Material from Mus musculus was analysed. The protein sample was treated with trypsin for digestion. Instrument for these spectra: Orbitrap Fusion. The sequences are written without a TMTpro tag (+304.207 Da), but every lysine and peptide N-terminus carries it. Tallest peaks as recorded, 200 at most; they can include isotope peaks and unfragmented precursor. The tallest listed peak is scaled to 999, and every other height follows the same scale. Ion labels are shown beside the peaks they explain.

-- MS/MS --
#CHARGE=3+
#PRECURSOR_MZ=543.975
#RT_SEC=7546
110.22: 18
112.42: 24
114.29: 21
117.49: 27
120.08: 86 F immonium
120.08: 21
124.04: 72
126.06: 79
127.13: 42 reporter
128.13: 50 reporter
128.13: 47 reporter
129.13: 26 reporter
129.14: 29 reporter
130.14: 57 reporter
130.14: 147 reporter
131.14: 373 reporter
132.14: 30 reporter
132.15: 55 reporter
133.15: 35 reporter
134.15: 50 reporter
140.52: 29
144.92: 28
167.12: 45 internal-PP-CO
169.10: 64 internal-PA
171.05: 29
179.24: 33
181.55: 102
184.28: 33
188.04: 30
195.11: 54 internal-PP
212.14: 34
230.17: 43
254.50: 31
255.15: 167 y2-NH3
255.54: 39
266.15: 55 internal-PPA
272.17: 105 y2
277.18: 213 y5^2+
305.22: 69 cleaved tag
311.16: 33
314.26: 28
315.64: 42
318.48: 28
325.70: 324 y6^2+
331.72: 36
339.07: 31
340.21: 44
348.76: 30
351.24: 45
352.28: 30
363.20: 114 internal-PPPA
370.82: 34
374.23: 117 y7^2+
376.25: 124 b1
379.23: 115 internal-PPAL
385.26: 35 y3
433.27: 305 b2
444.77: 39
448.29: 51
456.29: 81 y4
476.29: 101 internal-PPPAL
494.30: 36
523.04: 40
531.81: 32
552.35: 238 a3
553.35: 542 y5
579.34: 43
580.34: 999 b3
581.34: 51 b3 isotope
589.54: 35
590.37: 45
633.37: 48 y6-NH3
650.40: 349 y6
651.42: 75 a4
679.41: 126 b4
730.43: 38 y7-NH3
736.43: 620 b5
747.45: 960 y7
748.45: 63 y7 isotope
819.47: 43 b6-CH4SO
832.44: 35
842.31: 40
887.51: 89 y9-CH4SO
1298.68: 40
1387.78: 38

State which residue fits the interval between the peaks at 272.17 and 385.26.
They sit 113.09 apart, and that matches leucine or isoleucine (L/I) (residue mass 113.08).

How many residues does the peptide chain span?
The peptide is 13 residues long.

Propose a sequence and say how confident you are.
AGFVGM[+15.9949]PPPALPR
Conf.: 99%

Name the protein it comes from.
Rho guanine nucleotide exchange factor 2 (Arhgef2, Q60875), residues 627 to 639.

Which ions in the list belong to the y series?
y2, y3, y4, y5, y6 and y7.

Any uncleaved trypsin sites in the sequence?
No missed cleavages.